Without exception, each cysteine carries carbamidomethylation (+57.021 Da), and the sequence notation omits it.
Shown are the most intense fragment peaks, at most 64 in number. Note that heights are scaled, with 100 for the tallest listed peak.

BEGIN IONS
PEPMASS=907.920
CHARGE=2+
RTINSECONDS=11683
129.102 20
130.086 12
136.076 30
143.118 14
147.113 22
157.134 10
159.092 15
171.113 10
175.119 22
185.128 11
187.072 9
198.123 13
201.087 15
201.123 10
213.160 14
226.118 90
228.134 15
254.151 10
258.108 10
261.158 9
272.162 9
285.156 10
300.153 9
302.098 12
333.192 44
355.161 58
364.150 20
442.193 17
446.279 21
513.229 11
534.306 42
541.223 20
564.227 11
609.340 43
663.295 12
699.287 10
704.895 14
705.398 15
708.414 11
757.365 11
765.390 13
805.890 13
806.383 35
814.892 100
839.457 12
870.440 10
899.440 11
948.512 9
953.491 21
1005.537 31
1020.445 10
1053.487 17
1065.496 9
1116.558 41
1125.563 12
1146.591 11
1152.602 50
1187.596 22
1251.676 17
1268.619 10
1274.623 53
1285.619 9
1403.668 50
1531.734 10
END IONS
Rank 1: ADPQESAYNMVYLWK
Estimated confidence: 99%
Modifications: none | Elemental formula: C83H119N19O25S | Calculated monoisotopic mass: 1813.8345 Da | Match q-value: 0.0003 | Residues whose order the peaks leave open: A1-D2
Peak annotations: {"y(1)": 147.113, "y(2)": 333.192, "y(3)": 446.279, "y(4)": 609.340, "y(5)": 708.414, "y(6)": 839.457, "y(7)": 953.491, "y(8)": 1116.558, "y(9)": 1187.596, "y(10)": 1274.623, "y(11)": 1403.668, "y(12)": 1531.734, "y(13)(2+)": 814.892, "b(2)": 187.072, "b(5)": 541.223, "b(7)": 699.287, "y(1)-H2O": 129.102, "y(1)-NH3": 130.086, "y(12)-H2O(2+)": 757.365, "y(13)-H2O(2+)": 805.890, "y(13)-NH3(2+)": 806.383, "a(5)": 513.229, "int PQ-CO": 198.123, "int PQ": 226.118, "int QE": 258.108, "int PQE": 355.161, "int PQES": 442.193, "immonium Y": 136.076, "immonium W": 159.092}

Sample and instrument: Sample details: organism: Synechococcus; treatment: cyanophage infection. The sample was digested using trypsin. Instrument used: Q Exactive. Fragmentation used: HCD.